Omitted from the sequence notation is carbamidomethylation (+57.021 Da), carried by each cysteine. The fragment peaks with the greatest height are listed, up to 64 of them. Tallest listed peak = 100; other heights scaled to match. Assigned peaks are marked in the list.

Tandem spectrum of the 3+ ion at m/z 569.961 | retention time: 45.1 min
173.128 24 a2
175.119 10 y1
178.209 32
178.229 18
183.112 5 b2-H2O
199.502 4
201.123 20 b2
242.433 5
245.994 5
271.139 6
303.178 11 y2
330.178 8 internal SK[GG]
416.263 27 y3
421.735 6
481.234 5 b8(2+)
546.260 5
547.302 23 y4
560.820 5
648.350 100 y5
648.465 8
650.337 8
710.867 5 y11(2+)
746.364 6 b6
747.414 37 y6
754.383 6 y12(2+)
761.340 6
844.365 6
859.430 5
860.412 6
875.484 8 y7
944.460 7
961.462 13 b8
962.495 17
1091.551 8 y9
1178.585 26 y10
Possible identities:
* VTSK[GG]SESQVTMLQR	99%
PTMs: a diglycine remnant of ubiquitin on K4; Bond coverage: 12 of 13; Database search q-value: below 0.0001; Protein match: Cationic amino acid transporter 2 (SLC7A2, P52569); Organism: Homo sapiens; Neutral mass: 1706.861 Da; Order not shown by the fragments: V1-T2

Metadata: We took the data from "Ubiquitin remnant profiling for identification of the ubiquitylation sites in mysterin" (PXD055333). Species: Homo sapiens. Sample details: strain: HEK293T; material: cells; genotype: mysterin RING finger and RZ finger mutant (H4014N/H4509A) overexpression; extract: K-ε-GG ubiquitin remnant peptide enrichment. Protease used: trypsin. Instrument: Orbitrap Fusion Lumos, HCD.